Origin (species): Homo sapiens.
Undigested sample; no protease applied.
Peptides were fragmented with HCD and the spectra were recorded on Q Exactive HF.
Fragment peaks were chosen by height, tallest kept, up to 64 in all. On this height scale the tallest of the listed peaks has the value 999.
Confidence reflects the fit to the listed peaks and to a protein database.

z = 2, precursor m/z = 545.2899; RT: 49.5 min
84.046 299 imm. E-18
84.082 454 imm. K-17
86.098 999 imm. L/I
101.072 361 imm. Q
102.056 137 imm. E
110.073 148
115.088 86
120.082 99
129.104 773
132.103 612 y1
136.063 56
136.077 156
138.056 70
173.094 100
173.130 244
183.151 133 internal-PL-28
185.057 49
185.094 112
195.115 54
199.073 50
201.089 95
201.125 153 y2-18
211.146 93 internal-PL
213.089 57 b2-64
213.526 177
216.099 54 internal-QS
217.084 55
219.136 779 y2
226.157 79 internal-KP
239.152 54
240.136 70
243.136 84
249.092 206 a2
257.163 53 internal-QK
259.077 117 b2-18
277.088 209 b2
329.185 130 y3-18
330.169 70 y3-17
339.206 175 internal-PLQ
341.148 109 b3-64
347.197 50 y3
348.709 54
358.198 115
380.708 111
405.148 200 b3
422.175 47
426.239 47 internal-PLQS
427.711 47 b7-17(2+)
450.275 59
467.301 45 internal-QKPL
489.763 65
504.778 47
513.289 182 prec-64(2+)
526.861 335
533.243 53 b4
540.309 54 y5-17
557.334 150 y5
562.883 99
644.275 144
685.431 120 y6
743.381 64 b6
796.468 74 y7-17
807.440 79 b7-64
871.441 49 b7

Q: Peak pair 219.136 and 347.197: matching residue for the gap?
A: Gap of 128.061 observed, consistent with residue mass 128.059 for glutamine (Q).

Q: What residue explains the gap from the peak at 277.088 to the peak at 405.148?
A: The residue matching the gap of 128.060 is glutamine (Q), residue mass 128.059.

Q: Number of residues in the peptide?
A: 9 residues.

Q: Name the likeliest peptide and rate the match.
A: {"M[+15.9949]EQKPLQSL": 0.99}